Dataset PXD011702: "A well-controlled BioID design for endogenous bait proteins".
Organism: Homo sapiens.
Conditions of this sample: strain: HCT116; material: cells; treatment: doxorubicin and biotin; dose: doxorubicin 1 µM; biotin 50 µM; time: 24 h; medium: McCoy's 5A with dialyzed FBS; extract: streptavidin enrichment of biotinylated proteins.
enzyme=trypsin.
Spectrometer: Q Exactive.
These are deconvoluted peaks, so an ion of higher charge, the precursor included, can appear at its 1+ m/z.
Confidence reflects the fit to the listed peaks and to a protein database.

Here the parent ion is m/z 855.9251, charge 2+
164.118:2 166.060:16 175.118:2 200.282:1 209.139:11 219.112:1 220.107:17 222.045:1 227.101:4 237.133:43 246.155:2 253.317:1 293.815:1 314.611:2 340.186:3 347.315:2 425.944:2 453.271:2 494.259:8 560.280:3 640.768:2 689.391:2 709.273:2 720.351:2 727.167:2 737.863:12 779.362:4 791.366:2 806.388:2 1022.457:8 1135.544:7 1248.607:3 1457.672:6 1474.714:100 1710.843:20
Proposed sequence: VHPEIINENGNPSYK
ID confidence: near certain
Formula: C75H115N21O25 | Matched intensity: 79% | Cleavages seen: 7 of 14 | Protein's organism: Homo sapiens | Precursor neutral mass: 1709.836 Da | Order not shown by the fragments: P3-E4, N7-E8, N9-N11, P12-K15
What each peak is:
y4	494.26
y7	779.36
y9	1022.46
y10	1135.54
y11	1248.61
y13	1474.71
y13²⁺	737.86
y14²⁺	806.39
b2	237.13
b6	689.39
y13-NH3	1457.67
a2	209.14
parent	1710.84
PE internal	227.10
PEI internal	340.19
PEII internal	453.27